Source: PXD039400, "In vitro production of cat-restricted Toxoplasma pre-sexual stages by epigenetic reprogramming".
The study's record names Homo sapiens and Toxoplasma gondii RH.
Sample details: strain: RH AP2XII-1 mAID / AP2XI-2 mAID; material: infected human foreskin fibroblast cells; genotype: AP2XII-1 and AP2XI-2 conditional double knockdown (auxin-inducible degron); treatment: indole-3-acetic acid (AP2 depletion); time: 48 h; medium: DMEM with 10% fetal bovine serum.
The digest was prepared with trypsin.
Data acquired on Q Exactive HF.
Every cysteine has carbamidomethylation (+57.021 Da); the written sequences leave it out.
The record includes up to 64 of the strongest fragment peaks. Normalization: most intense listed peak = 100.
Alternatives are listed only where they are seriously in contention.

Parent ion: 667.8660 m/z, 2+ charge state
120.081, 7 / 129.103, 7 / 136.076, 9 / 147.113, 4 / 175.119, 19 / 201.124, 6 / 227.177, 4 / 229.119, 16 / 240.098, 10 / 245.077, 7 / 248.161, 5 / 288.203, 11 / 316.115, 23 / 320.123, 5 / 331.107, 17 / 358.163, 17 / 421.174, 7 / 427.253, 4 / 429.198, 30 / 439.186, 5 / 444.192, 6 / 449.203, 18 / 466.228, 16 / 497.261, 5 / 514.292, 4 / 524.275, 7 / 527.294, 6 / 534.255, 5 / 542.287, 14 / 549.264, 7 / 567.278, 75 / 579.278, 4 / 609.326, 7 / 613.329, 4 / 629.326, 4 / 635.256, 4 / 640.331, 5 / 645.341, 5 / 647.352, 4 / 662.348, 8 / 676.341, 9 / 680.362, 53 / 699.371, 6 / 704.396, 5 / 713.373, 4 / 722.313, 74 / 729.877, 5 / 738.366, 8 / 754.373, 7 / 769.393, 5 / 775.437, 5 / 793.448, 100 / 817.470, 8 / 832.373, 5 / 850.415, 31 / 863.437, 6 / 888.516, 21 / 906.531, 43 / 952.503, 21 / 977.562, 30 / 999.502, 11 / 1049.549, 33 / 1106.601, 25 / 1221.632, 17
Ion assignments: 147.11 y1, 248.16 y2, 466.23 y3, 567.28 y4, 680.36 y5, 793.45 y6, 906.53 y7, 977.56 y8, 1106.60 y9, 1221.63 y10, 229.12 b2, 358.16 b3, 429.20 b4, 542.29 b5, 129.10 y1-H2O, 449.20 y3-NH3, 549.26 y4-H2O, 662.35 y5-H2O, 775.44 y6-H2O, 888.52 y7-H2O, 524.28 b5-H2O, 201.12 a2, 514.29 a5, 227.18 int. IL, 245.08 int. DE, 316.12 int. DEA, 320.12 int. TW[+31.9898], 421.17 int. TW[+31.9898]T, 427.25 int. EAIL, 534.26 int. ITW[+31.9898]T
Peptide: IDEAILITW[+31.9898]TK 0.90
PTMs: dioxidation on W9
Chemical formula: C61H99N13O20
Share of listed intensity explained: 61%
Measured neutral mass: 1333.717 Da